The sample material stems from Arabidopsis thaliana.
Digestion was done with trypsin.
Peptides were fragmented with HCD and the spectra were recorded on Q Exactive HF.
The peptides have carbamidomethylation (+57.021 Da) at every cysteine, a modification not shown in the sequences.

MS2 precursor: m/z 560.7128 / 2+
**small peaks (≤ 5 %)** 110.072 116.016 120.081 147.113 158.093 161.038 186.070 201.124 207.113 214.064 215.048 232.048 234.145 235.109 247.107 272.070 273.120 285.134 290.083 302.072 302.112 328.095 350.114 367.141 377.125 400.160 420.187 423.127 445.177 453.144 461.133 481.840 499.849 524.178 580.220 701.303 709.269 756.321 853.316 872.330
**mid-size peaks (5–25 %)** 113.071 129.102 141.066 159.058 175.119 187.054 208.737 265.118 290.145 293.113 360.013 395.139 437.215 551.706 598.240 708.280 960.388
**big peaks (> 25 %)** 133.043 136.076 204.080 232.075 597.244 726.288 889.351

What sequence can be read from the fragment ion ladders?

A precursor at m/z 560.7128 with charge 2+ means a neutral mass of 1119.411 Da.

y ions in order from the C-terminus, measured from water plus a proton (19.018):
y1 175.119: +156.101 = R
y2 290.145: +115.026 = D
y3 437.215: +147.070 = F
y4 597.244: +160.029 = C(+57.02)
y5 726.288: +129.044 = E
y6 889.351: +163.063 = Y
y7 960.388: +71.037 = A
Taking the last y ion from MH+ leaves 160.03 = C(+57.02)

The b series goes from the N-terminus, and its starting value is a proton (1.007):
b2 232.075: +231.068 = a mass that would fit A + C(+57.02)
b3 395.139: +163.064 = Y
b4 524.178: +129.039 = E

Match = CAYECFDR, mass (calc.) = 1119.411 Da.

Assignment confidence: 0.99
Matched peaks:
175.12,y1
290.15,y2
437.22,y3
597.24,y4
726.29,y5
889.35,y6
445.18,y6 2+
960.39,y7
232.08,b2
395.14,b3
524.18,b4
158.09,y1-NH3
273.12,y2-NH3
420.19,y3-NH3
580.22,y4-NH3
708.28,y5-H2O
872.33,y6-NH3
214.06,b2-H2O
377.13,b3-H2O
133.04,a1
204.08,a2
367.14,a3
551.71,p-H2O 2+
207.11,internal AY-CO
235.11,internal AY
265.12,internal YE-CO
272.07,internal EC-H2O
290.08,internal EC
293.11,internal YE
453.14,internal YEC
120.08,Imm-F
136.08,Imm-Y